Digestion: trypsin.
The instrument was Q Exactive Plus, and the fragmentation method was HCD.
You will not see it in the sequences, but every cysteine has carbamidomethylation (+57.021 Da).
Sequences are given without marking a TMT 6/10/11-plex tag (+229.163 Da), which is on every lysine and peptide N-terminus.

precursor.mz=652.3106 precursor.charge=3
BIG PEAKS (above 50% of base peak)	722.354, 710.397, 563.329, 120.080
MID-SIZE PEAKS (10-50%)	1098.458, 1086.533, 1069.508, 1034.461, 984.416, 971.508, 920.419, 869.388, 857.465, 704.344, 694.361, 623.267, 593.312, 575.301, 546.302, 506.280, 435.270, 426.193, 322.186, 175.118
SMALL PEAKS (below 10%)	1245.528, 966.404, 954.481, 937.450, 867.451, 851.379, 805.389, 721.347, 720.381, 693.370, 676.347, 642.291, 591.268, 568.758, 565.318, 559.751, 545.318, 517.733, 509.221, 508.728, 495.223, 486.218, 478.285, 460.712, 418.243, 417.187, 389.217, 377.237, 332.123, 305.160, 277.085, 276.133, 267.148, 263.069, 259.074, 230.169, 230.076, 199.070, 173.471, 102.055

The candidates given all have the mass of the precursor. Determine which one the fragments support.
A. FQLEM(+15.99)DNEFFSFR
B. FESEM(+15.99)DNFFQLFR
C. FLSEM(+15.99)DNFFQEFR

Answer: B, FESEM(+15.99)DNFFQLFR.

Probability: 0.99
Fragment ions:
  102.055 E immonium
  120.080 F immonium
  175.118 y1
  230.076 DN internal
  230.169 whole tag
  259.074 EM(+15.99)-H2O internal
  263.069 M(+15.99)D internal
  276.133 FQ internal
  277.085 EM(+15.99) internal
  305.160 y2-NH3
  322.186 y2
  377.237 b1
  389.217 FQL internal
  418.243 y3-NH3
  435.270 y3
  478.285 a2
  506.280 b2
  545.318 y4-H2O
  546.302 y4-NH3
  563.329 y4
  565.318 a3
  575.301 b3-H2O
  593.312 b3
  693.370 y5-NH3
  694.361 a4
  704.344 b4-H2O
  710.397 y5
  722.354 b4
  805.389 b5-CH4SO
  851.379 b5-H2O
  857.465 y6
  869.388 b5
  920.419 b6-CH4SO
  954.481 y7-NH3
  966.404 b6-H2O
  971.508 y7
  984.416 b6
  1034.461 b7-CH4SO
  1069.508 y8-NH3
  1086.533 y8
  1098.458 b7
  1245.528 b8